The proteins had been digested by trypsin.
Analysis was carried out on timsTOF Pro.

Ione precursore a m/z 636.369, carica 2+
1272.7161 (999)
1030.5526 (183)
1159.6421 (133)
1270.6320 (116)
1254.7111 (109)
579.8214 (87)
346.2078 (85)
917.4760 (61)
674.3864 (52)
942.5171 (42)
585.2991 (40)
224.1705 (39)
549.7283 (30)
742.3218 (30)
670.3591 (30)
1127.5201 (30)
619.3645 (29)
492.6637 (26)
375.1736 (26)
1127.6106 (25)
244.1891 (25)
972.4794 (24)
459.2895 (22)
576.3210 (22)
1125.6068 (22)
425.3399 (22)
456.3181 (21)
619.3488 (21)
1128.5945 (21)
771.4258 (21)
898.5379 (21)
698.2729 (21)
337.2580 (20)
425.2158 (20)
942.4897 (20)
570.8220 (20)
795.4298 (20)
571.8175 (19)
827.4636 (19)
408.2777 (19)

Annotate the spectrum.
* 346.2078 = y4+
* 459.2895 = y5+
* 674.3864 = y7+
* 917.4760 = y9+
* 1030.5526 = y10+
* 579.8214 = y11++
* 1125.6068 = b11+
* 570.8220 = y11-H2O++
* 337.2580 = b3-H2O+
* 795.4298 = b7-H2O+

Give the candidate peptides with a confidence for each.
* IKIENNTIAGAK: 99%

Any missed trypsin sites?
Cleavage was missed after K2, for a total of 1.